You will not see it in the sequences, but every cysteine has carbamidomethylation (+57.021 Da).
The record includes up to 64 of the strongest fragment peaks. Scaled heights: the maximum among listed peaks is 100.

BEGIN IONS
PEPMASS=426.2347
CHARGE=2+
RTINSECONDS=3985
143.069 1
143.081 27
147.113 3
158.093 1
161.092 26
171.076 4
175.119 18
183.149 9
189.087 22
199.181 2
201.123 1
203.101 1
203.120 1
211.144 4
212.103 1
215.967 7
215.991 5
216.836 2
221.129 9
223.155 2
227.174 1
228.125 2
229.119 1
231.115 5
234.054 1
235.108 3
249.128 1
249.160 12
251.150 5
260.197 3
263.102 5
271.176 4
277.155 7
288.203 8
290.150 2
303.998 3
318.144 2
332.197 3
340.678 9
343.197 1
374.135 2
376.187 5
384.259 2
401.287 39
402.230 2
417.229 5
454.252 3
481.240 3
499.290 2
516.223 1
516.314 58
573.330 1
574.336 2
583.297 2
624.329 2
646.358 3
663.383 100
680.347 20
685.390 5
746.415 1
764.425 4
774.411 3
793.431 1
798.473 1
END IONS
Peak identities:
m/z 175.12: y1 +R
m/z 288.20: y2 +L
m/z 401.29: y3 +L
m/z 516.31: y4 +D
m/z 663.38: y5 +F
m/z 332.20: y5²⁺
m/z 764.43: y6 +T
m/z 189.09: b2 +ST
m/z 158.09: y1-NH3
m/z 271.18: y2-NH3
m/z 384.26: y3-NH3
m/z 499.29: y4-NH3
m/z 646.36: y5-NH3
m/z 746.42: y6-H2O
m/z 171.08: b2-H2O
m/z 318.14: b3-H2O
m/z 161.09: a2
m/z 417.23: parent-H2O²⁺
m/z 199.18: internal LL-CO
m/z 201.12: internal DL-CO
m/z 227.17: internal LL
m/z 229.12: internal DL
m/z 235.11: internal FD-CO
m/z 263.10: internal FD
m/z 376.19: internal FDL
Assignment: STFDLLR
Estimated confidence: high, 99%
Mods: none | Theoretical neutral mass: 850.4549 Da | Precursor mass error: -0.0 ppm | Bonds covered: 6 of 6 | Organism: Bos taurus | Precursor neutral mass: 850.455 Da

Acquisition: Organism of origin: Bos taurus. Recorded for this sample: material: testes parenchyma. Proteins were subjected to digestion with trypsin. MS2 spectra: HCD, acquired on Q Exactive.